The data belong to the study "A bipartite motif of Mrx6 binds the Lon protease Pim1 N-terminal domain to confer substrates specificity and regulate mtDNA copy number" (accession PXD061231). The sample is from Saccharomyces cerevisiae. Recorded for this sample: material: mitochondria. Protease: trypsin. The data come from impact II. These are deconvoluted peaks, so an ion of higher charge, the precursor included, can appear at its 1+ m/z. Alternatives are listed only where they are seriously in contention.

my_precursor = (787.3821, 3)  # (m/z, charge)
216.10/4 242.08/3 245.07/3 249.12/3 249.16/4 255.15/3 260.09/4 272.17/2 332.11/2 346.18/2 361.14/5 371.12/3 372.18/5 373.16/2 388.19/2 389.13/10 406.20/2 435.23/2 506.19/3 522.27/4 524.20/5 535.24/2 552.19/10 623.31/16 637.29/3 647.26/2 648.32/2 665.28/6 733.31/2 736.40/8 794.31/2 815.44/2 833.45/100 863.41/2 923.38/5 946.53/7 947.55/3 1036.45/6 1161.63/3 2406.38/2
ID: GSDEYIEELYSQLPLTSYPR (firm, 99%)
Formula: C106H158N24O37 | Theoretical neutral mass: 2359.1220 Da | Precursor error: +1.1 ppm | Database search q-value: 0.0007 | Observed mass: 2359.124 Da | Order not shown by the fragments: G1-D3, S11-Q12, P19-R20
Peaks accounted for:
- 216.10: internal-SQ
- 242.08: b3-H2O
- 255.15: y2-NH3
- 260.09: b3
- 272.17: y2
- 332.11: internal-SDE
- 371.12: b4-H2O
- 372.18: internal-IEE
- 388.19: internal-EYI-H2O
- 389.13: b4
- 406.20: internal-EYI
- 435.23: y3
- 522.27: y4
- 524.20: a5
- 535.24: internal-EYIE
- 552.19: b5
- 623.31: y5
- 637.29: a6
- 647.26: b6-H2O
- 665.28: b6
- 736.40: y6
- 794.31: b7
- 815.44: y7-H2O
- 833.45: y7
- 923.38: b8
- 946.53: y8
- 1036.45: b9
- 1161.63: y10